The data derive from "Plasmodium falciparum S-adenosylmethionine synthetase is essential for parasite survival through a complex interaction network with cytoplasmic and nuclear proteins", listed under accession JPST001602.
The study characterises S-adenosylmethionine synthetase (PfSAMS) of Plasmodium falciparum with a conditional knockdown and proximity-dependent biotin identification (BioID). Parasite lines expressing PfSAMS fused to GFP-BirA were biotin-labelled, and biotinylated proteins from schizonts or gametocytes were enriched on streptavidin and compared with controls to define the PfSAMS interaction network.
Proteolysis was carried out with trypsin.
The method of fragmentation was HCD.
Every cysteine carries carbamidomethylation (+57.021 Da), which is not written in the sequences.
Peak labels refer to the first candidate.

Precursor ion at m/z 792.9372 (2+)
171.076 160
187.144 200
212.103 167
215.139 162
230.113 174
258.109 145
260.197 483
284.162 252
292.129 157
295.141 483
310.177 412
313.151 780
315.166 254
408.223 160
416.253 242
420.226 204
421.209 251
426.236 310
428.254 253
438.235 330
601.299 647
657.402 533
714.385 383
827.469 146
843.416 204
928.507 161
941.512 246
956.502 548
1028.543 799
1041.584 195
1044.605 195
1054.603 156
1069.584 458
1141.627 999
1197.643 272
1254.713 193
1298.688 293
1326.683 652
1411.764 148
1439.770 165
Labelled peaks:
310.177 → y2
438.235 → y3
601.299 → y4
714.385 → y5
827.469 → y6
941.512 → y7
1028.543 → y8
1141.627 → y9
1254.713 → y10
230.113 → b3
420.226 → y3-H2O
421.209 → y3-NH3
212.103 → b3-H2O
313.151 → b4-H2O
426.236 → b5-H2O
187.144 → internal TI-CO
215.139 → internal TI
292.129 → internal YQ
315.166 → internal LSN
428.254 → internal ILSN
Sequence: AASTILSNILYQYK (confidence 0.99)
PTMs: none | Formula: C73H117N17O22 | Precursor error: +2.5 ppm | Intensity explained: 54% | Bonds covered: 10 of 13 | Measured neutral mass: 1583.860 Da | Order not fixed by the main ion series: A1-S3, Y13-K14